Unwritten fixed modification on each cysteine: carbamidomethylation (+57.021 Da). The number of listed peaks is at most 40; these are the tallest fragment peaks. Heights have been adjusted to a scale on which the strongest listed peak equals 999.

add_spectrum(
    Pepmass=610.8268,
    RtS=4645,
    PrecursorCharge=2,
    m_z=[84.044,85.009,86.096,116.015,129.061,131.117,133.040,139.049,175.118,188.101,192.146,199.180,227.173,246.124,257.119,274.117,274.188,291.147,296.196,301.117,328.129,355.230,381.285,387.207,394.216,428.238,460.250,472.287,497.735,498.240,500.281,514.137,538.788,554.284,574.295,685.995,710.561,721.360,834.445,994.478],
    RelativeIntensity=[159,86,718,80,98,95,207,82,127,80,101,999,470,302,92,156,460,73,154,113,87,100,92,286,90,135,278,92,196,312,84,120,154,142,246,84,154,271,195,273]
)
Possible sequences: {"LLCLFNADVR": 0.99}
Modifications: only the fixed ones
Molecular formula: C54H89N15O15S
Error: +0.6 ppm
Share of listed intensity explained: 59%
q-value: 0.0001
Neutral mass: 1219.639 Da
Order not shown by the fragments: A7-D8
Peak annotations: 86.096: Imm-L/I, 175.118: y1, 199.180: a2, 227.173: b2, 274.188: y2, 387.207: b3, 460.250: y4, 497.735: y8++, 500.281: b4, 554.284: y9++, 574.295: y5, 721.360: y6, 834.445: y7, 994.478: y8

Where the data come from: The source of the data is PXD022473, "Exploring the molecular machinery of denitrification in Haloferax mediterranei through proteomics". This one is from Haloferax mediterranei ATCC 33500. Conditions of this sample: strain: R-4 (ATCC 33500); material: membrane fraction (detergent micelles); genotype: wild type; treatment: anaerobic with 50 mM nitrate (denitrifying); time: 6 days anaerobic incubation; medium: 20% salt water with 0.5% yeast extract; extract: Triton X-100 solubilised membrane proteins; method: reversed-phase peptide LC, positive ESI QTOF, Auto MS/MS. enzyme=trypsin. The data were collected using CID fragmentation.